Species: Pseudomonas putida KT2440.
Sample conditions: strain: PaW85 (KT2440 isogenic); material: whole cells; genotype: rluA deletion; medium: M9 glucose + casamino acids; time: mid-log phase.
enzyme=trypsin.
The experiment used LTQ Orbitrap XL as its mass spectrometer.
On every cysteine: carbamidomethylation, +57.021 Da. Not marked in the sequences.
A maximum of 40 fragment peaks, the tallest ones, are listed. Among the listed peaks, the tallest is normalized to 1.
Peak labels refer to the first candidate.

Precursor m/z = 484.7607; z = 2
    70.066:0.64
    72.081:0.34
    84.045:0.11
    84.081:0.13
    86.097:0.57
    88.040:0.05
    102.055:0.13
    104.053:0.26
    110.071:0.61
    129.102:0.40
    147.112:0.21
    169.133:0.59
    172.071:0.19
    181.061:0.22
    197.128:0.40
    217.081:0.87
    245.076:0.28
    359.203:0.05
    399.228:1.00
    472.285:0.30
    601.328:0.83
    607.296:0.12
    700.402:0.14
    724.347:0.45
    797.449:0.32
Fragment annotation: y3 at 359.203, y4 at 472.285, y5 at 601.328, y6 at 700.402, y7 at 797.449, y7^2+ at 399.228, b2 at 172.071, int(PV-CO) at 169.133, int(PV) at 197.128, P immonium at 70.066, V immonium at 72.081, E-H2O immonium at 84.045, L/I immonium at 86.097, E immonium at 102.055
Ranking:
#1 GNPVELSPR (confidence 0.99)
Modified residues: none | Molecular formula: C41H69N13O14 | Precursor error: -1.9 ppm | Bonds covered: 5 of 8 | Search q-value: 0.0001 | Species: Pseudomonas putida | Neutral mass: 967.507 Da | Order taken from the database: G1-N2, S7-R9